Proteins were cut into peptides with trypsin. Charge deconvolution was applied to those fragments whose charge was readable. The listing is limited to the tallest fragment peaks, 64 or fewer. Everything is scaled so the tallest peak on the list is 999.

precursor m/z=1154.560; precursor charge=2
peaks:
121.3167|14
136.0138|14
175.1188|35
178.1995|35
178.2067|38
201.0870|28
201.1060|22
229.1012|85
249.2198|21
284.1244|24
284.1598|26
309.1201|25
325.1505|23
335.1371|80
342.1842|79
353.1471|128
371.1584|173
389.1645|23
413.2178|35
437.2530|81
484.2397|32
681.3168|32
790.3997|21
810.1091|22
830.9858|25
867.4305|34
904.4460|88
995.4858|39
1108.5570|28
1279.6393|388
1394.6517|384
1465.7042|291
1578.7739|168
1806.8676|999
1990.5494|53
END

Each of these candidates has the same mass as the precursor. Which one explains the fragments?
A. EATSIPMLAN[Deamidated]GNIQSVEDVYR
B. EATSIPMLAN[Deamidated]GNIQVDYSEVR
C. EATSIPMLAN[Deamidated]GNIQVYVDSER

Choice A, EATSIPMLAN[Deamidated]GNIQSVEDVYR.

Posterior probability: 98%
Labelled peaks: {"175.1188": "y1", "201.0870": "b2", "201.1060": "internal PM-CO", "229.1012": "internal PM", "284.1244": "b3-H2O", "342.1842": "internal IPM", "371.1584": "b4-H2O", "389.1645": "b4", "437.2530": "y3", "484.2397": "b5-H2O", "681.3168": "y5", "867.4305": "y7", "995.4858": "y8", "1108.5570": "y9", "1279.6393": "y11", "1394.6517": "y12", "1465.7042": "y13", "1578.7739": "y14", "1806.8676": "y16"}